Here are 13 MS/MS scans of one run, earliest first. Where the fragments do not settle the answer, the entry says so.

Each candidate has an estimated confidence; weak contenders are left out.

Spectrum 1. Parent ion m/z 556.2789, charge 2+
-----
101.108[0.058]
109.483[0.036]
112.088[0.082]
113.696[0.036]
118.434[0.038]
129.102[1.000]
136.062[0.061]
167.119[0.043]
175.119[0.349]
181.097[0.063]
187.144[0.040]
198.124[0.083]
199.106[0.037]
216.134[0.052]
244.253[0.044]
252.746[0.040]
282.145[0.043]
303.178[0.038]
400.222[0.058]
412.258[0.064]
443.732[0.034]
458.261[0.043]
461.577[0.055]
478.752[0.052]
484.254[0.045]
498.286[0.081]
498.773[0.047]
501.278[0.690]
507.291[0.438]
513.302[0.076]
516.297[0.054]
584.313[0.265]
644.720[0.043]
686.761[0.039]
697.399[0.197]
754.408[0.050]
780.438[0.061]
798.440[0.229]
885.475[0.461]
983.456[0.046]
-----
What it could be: {"KSTLT[+79.9663]PTQR": "99%"}
Formula: C43H79N14O18P
Assigned peaks:
101.108  a1
112.088  Imm-R-NH3
175.119  y1
198.124  b2-H2O
199.106  b2-NH3
216.134  b2
303.178  y2
412.258  b4-H2O
484.254  y4-NH3
501.278  y4
507.291  parent-H3PO4²⁺
513.302  b5-H3PO4
584.313  y5-H3PO4
697.399  y6-H3PO4
798.440  y7-H3PO4
885.475  y8-H3PO4
983.456  y8

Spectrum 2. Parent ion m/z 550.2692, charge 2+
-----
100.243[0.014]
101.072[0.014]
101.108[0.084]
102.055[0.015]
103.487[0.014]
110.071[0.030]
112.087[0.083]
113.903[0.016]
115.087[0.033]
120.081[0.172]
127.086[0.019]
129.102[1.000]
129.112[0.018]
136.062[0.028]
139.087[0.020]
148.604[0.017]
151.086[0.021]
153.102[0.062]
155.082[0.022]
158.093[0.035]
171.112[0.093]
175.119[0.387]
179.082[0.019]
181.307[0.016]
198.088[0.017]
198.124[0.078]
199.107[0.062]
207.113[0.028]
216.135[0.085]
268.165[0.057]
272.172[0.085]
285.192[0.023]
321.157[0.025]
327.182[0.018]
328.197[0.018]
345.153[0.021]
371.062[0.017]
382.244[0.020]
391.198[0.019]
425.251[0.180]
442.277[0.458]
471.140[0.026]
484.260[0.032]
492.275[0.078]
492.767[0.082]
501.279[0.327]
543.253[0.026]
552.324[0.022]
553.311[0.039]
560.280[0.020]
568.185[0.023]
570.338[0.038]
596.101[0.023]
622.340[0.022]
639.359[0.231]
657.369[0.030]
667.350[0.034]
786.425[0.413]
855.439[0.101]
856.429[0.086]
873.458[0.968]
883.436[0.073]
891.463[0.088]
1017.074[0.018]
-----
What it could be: {"KSFS[+79.9663]QPGLR": "99%"}
Formula: C45H75N14O16P
Assigned peaks:
101.072  Imm-Q
101.108  a1
112.087  Imm-R-NH3
120.081  Imm-F
127.086  PG-CO internal
129.112  Imm-R
155.082  PG internal
158.093  y1-NH3
171.112  GL internal
175.119  y1
198.124  b2-H2O
199.107  b2-NH3
216.135  b2
268.165  PGL internal
328.197  y3-NH3
425.251  y4-NH3
442.277  y4
501.279  parent-H3PO4²⁺
553.311  y5-NH3
560.280  b5-H3PO4
570.338  y5
639.359  y6-H3PO4
786.425  y7-H3PO4
873.458  y8-H3PO4

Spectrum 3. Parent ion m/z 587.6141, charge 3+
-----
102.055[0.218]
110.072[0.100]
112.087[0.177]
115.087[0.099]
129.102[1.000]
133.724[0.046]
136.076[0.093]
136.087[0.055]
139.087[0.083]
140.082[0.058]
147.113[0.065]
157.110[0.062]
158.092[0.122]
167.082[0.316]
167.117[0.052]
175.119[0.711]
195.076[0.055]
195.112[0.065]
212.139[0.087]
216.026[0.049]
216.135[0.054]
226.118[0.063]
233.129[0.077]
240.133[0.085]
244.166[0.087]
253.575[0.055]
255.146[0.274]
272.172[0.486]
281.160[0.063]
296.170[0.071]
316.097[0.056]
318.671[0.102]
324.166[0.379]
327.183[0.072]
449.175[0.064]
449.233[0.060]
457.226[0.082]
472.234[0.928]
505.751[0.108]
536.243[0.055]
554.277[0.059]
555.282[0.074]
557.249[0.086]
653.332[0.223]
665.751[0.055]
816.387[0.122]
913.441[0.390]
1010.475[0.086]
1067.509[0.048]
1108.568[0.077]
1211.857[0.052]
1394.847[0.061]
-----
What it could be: {"KESKT[+79.9663]PPPYSVYER": "60%", "KES[+79.9663]KTPPPYSVYER": "30%"}
The doubt is over which residue is modified.
Assigned peaks for the leading candidate:
102.055  Imm-E
112.087  Imm-R-NH3
136.076  Imm-Y
157.110  y1-H2O
158.092  y1-NH3
175.119  y1
240.133  b2-H2O
327.183  b6-H3PO4²⁺
457.226  y7²⁺
505.751  y8²⁺
554.277  y9²⁺
816.387  y6
913.441  y7

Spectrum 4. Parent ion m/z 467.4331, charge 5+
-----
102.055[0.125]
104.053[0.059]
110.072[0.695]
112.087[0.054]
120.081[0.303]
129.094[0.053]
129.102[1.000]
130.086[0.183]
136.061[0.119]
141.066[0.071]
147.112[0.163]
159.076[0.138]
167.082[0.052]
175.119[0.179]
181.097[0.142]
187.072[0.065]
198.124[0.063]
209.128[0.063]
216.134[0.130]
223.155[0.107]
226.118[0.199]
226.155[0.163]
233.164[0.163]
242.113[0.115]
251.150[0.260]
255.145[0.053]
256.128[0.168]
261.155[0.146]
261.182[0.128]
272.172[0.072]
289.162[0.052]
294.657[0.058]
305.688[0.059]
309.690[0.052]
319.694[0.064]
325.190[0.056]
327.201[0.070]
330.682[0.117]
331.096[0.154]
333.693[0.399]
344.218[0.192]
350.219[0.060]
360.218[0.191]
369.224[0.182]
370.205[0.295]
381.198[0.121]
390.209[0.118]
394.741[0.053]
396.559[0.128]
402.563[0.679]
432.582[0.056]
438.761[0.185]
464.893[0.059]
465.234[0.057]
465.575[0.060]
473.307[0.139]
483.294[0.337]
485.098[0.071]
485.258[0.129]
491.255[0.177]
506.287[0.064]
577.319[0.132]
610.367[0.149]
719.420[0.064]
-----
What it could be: {"KPSGLNGEAS[+79.9663]KSQEMVHLVNK": "60%", "KPSGLNGEASKS[+79.9663]QEMVHLVNK": "30%"}
The doubt is over which residue is modified.
Assigned peaks for the leading candidate:
102.055  Imm-E
104.053  Imm-M
110.072  Imm-H
129.102  y1-H2O
130.086  y1-NH3
147.112  y1
209.128  b2-NH3
226.155  b2
242.113  PSG internal
261.155  y2
305.688  y5²⁺
327.201  LVN internal
350.219  VHL internal
360.218  y3
370.205  b4
473.307  y4
483.294  b5
485.258  y8²⁺
610.367  y5

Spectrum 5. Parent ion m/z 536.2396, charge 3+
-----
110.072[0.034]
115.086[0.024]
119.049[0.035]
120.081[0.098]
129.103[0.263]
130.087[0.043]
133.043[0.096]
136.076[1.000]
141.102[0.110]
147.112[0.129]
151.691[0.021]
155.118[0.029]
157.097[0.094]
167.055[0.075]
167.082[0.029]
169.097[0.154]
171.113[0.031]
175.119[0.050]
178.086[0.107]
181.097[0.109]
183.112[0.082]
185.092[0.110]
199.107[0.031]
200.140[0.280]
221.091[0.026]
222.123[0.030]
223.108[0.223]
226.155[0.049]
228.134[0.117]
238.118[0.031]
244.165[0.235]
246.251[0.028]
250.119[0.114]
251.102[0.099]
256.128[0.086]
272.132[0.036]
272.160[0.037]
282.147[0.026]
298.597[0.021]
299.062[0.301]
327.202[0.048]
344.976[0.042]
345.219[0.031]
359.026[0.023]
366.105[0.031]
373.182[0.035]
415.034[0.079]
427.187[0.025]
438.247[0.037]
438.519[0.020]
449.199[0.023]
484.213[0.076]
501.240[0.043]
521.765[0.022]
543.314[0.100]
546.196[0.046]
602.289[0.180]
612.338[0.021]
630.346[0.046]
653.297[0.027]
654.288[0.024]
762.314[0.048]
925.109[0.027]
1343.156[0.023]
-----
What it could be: {"YSPTS[+79.9663]PTYSPTTPK": "80%", "YSPTSPTY[+79.9663]SPTTPK": "5%", "YSPTSPT[+79.9663]YSPTTPK": "5%"}
The doubt is over which residue is modified.
Assigned peaks for the leading candidate:
129.103  y1-H2O
130.087  y1-NH3
136.076  Imm-Y
147.112  y1
223.108  a2
226.155  y2-H2O
244.165  y2
251.102  b2
272.160  y5²⁺
327.202  y3-H2O
366.105  PTS[+79.9663] internal
449.199  b4
543.314  y5
612.338  y6-H2O
630.346  y6

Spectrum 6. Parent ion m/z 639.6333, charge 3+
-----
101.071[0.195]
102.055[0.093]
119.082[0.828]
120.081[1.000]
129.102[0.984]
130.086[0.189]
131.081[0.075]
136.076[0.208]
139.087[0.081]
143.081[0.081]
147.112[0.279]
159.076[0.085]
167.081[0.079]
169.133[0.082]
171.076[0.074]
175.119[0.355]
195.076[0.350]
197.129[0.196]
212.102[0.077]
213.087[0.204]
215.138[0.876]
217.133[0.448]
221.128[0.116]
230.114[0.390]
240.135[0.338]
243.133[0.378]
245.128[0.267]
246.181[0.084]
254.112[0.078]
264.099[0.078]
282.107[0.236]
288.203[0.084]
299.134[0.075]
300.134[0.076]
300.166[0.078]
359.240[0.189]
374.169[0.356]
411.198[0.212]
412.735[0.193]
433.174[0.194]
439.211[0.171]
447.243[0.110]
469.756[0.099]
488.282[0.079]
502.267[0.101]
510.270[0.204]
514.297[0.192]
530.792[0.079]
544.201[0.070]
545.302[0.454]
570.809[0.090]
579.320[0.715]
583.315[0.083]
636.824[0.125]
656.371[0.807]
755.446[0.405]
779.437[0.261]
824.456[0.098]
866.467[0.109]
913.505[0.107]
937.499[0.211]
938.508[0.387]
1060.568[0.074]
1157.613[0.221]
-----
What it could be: {"TQS[+79.9663]TFDPFEKPANQVK": "65%", "TQST[+79.9663]FDPFEKPANQVK": "30%"}
The doubt is over which residue is modified.
Assigned peaks for the leading candidate:
101.071  Imm-Q
102.055  Imm-E
120.081  Imm-F
129.102  y1-H2O
130.086  y1-NH3
147.112  y1
212.102  b2-H2O
213.087  b2-NH3
230.114  b2
246.181  y2
299.134  b3-H3PO4
374.169  PFE internal
411.198  PANQ internal
488.282  y4
502.267  PFEK internal
530.792  y9²⁺
570.809  y10-NH3²⁺
579.320  y10²⁺
636.824  y11²⁺
656.371  y6
913.505  y8
1060.568  y9
1157.613  y10

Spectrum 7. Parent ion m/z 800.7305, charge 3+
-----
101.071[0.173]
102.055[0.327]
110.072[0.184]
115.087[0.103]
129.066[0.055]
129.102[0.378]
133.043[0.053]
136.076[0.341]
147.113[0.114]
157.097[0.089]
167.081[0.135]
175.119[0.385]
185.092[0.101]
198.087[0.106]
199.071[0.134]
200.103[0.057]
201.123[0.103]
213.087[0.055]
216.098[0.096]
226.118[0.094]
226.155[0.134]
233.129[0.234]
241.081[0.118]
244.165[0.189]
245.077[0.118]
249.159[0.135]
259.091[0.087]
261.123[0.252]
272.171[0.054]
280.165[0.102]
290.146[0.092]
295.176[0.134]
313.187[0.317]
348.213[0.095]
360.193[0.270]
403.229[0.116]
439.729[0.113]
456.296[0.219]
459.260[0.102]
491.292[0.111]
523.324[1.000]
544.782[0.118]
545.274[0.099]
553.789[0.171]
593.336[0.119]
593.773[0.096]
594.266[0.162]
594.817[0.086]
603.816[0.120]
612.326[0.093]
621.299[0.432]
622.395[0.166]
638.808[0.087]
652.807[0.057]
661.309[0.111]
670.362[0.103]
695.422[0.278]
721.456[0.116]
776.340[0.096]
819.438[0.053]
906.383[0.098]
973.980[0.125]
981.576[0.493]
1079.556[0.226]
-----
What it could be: {"QSTKRS[+79.9663]PQQTVPYVVPLS[+79.9663]PK": "60%", "QSTKRSPQQT[+79.9663]VPYVVPLS[+79.9663]PK": "15%", "QST[+79.9663]KRSPQQTVPYVVPLS[+79.9663]PK": "10%"}
The doubt is over which residue is modified.
Assigned peaks for the leading candidate:
101.071  a1
129.102  y1-H2O
136.076  Imm-Y
147.113  y1
157.097  y3-H3PO4²⁺
198.087  b2-H2O
199.071  b2-NH3
201.123  TV internal
216.098  b2
226.118  PQ internal
226.155  y2-H2O
233.129  PY-CO internal
244.165  y2
261.123  PY internal
313.187  y3-H3PO4
360.193  VPY internal
459.260  VPYV internal
491.292  y9-H3PO4²⁺
523.324  y5-H3PO4
612.326  b11-H3PO4²⁺
621.299  y5
622.395  y6-H3PO4
652.807  b11-NH3²⁺
661.309  b11²⁺
670.362  b6-H3PO4
721.456  y7-H3PO4
819.438  y7
981.576  y9-H3PO4
1079.556  y9

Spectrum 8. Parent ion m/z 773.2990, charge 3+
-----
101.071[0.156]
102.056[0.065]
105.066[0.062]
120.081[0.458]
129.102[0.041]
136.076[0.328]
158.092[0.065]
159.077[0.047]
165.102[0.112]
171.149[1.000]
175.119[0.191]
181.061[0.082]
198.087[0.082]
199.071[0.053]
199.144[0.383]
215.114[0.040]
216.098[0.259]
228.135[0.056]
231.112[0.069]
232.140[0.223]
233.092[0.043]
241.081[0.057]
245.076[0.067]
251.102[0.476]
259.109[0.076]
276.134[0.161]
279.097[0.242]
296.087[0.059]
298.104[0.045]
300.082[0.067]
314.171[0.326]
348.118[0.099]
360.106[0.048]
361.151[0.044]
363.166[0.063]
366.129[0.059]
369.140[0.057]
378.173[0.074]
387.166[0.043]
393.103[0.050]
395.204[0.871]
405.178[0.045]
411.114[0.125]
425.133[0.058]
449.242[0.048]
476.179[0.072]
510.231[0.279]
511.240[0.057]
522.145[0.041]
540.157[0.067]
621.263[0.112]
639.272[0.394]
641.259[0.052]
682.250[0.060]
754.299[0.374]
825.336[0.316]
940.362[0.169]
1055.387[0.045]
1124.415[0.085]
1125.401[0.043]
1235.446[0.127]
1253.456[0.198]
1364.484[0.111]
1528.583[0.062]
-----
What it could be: {"VVDYSQFQES[+79.9663]DDADEDYGR": "95%"}
Formula: C94H133N24O43P
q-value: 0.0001
Assigned peaks:
101.071  Imm-Q
102.056  Imm-E
120.081  Imm-F
136.076  Imm-Y
158.092  y1-NH3
171.149  a2
175.119  y1
198.087  SQ-H2O internal
199.144  b2
215.114  y2-NH3
216.098  SQ internal
232.140  y2
233.092  YS-H2O internal
245.076  DE internal
251.102  YS internal
276.134  QF internal
279.097  DY internal
314.171  b3
348.118  DYS-H2O internal
360.106  DED internal
363.166  SQF internal
366.129  DYS internal
369.140  y6-NH3²⁺
378.173  y3-NH3
387.166  FQE-H2O internal
395.204  y3
405.178  FQE internal
510.231  y4
621.263  y5-H2O
639.272  y5
754.299  y6
825.336  y7
940.362  y8
1055.387  y9
1124.415  y10-H3PO4
1253.456  y11-H3PO4
1528.583  y13-H3PO4

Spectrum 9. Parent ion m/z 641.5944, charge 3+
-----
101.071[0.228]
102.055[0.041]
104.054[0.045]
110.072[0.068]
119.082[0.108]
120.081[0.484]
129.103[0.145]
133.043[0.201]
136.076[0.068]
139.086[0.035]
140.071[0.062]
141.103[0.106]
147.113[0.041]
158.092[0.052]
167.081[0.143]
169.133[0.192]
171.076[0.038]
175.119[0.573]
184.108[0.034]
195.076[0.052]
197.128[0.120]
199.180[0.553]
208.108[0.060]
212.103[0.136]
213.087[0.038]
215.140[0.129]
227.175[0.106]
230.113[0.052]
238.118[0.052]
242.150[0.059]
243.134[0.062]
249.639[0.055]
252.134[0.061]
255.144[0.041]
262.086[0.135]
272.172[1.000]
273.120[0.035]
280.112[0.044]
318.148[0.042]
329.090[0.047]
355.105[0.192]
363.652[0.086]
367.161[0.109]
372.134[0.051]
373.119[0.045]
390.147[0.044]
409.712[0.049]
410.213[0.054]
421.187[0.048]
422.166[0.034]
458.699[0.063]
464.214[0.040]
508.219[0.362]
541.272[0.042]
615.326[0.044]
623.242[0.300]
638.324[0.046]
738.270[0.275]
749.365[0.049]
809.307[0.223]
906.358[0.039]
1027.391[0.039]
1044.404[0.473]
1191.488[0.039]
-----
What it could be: {"LLQTC[+57.0215]FS[+79.9663]SPADDSMDR": "45%", "LLQTC[+57.0215]FSS[+79.9663]PADDSMDR": "45%", "LLQT[+79.9663]C[+57.0215]FSSPADDSMDR": "10%"}
The doubt is over which residue is modified.
Assigned peaks for the leading candidate:
101.071  Imm-Q
104.054  Imm-M
120.081  Imm-F
133.043  Imm-C(cam)
158.092  y1-NH3
175.119  y1
199.180  a2
227.175  b2
273.120  y2-NH3
421.187  y3
508.219  y4
623.242  y5
738.270  y6
809.307  y7
906.358  y8

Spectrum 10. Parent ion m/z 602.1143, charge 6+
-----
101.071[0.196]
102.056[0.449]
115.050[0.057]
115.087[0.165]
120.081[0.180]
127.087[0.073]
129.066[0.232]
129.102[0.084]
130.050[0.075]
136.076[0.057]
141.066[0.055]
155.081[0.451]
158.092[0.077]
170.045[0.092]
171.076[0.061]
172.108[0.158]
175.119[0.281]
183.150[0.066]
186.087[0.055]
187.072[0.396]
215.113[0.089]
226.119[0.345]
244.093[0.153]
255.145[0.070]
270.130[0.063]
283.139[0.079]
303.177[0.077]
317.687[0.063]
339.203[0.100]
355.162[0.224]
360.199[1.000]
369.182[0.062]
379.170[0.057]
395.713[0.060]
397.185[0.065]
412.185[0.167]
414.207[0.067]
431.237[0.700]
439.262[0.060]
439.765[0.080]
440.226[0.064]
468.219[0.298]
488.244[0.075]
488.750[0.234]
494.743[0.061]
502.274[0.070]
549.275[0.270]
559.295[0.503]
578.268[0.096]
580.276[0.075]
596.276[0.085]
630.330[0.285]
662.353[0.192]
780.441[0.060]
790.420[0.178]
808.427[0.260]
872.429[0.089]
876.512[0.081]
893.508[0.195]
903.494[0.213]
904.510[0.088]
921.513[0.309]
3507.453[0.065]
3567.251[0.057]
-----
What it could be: {"ESPRPLQLPGAEGPAIS[+79.9663]DGEEGGGEPGAGGGAAGAAGAGR": "75%", "ES[+79.9663]PRPLQLPGAEGPAISDGEEGGGEPGAGGGAAGAAGAGR": "15%"}
The doubt is over which residue is modified.
Assigned peaks for the leading candidate:
101.071  Imm-Q
102.056  a1
115.050  GG internal
127.087  PG-CO internal
129.066  GA internal
155.081  PG internal
158.092  y1-NH3
175.119  y1
186.087  GAG internal
187.072  EG internal
215.113  y2-NH3
226.119  PGA internal
244.093  EGG internal
283.139  PGAG internal
303.177  y3
339.203  PLQ internal
355.162  PGAE internal
360.199  y4
395.713  b7-H2O²⁺
397.185  PGAGGG internal
412.185  PGAEG internal
414.207  y5-NH3
431.237  y5
502.274  y6
549.275  y15²⁺
559.295  y7
630.330  y8
662.353  b6-H2O
790.420  b7-H2O
808.427  b7
872.429  y12
903.494  b8-H2O
921.513  b8

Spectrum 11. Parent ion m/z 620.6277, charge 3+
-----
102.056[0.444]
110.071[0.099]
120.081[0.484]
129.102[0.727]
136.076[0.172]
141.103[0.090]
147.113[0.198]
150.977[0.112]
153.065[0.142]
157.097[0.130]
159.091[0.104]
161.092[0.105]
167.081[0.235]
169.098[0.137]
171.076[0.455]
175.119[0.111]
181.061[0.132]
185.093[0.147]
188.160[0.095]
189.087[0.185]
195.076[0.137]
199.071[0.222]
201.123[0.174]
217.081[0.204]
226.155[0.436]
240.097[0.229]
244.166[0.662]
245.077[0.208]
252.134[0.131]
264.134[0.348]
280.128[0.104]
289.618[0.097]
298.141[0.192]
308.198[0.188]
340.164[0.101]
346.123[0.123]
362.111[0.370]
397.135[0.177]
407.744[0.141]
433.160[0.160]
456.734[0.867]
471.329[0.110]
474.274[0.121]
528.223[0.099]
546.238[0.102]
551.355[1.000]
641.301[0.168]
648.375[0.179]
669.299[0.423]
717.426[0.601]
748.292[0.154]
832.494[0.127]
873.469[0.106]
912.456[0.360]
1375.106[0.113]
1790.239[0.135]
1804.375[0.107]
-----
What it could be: {"ESVSTEDLSPPS[+79.9663]PPLPK": "90%"}
Formula: C78H127N18O32P
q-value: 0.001
Assigned peaks:
102.056  a1
129.102  y1-H2O
147.113  y1
189.087  a2
199.071  b2-H2O
217.081  b2
226.155  y2-H2O
244.166  y2
298.141  b3-H2O
308.198  PPL internal
346.123  TED internal
362.111  PPS[+79.9663] internal
407.744  y8-H3PO4²⁺
433.160  STED internal
456.734  y8²⁺
551.355  y5
669.299  PPS[+79.9663]PPL internal
717.426  y7-H3PO4
748.292  b7
912.456  y8

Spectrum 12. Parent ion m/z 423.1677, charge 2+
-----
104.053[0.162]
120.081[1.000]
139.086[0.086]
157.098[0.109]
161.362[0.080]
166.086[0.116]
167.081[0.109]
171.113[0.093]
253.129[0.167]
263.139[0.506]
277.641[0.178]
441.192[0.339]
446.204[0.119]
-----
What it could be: {"LGMNS[+79.9663]PF": "99%"}
Formula: C34H53N8O13PS
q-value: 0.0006
Assigned peaks:
104.053  Imm-M
120.081  Imm-F
166.086  y1
171.113  b2
263.139  y2
446.204  y4-H3PO4

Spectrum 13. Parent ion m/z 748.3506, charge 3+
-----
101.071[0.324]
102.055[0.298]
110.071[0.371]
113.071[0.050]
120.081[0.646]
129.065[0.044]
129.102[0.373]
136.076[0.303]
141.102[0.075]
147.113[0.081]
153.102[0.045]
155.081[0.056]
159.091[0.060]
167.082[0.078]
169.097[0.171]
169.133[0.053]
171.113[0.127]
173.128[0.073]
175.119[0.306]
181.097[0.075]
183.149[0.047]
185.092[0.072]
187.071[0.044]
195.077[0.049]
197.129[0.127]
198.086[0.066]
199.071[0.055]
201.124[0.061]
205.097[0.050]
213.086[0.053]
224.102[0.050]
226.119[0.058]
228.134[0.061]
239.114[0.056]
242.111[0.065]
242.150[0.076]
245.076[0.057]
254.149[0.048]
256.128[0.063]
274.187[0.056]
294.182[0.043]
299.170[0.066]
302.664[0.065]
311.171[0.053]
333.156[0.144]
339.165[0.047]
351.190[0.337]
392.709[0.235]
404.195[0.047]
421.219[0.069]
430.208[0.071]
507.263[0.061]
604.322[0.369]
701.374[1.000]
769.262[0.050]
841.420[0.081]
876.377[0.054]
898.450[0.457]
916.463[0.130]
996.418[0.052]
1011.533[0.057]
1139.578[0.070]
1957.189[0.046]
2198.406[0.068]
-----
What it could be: {"FGQAATMEGIGAIGGT[+79.9663]PPAFNR": "99%"}
Formula: C95H148N27O32PS
Assigned peaks:
101.071  Imm-Q
102.055  Imm-E
120.081  Imm-F
129.065  GA internal
141.102  PA-CO internal
169.097  PA internal
171.113  GI internal
175.119  y1
187.071  EG internal
205.097  b2
228.134  GIG internal
242.150  IGA internal
299.170  GIGA internal
302.664  y5²⁺
333.156  b3
351.190  y6²⁺
392.709  y7-H3PO4²⁺
404.195  b4
421.219  y8-H3PO4²⁺
430.208  PAFN internal
507.263  y4
604.322  y5
701.374  y6
898.450  y9-H3PO4
1011.533  y10-H3PO4

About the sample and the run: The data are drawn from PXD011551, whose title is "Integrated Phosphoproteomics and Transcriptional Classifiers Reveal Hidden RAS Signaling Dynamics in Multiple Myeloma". Origin (species): Homo sapiens. Cells lysed in guanidine HCl, trypsin digested, desalted on C18, phosphopeptides enriched by Fe3+-IMAC; nanoLC 3.5 h gradient on C18, Q Exactive Plus, data-dependent HCD, label-free. Sample conditions: health: multiple myeloma; strain: MM.1S; extract: phosphopeptide enrichment (Fe3+-IMAC). Proteolysis: trypsin. Note that the data were acquired on Q Exactive Plus with HCD fragmentation.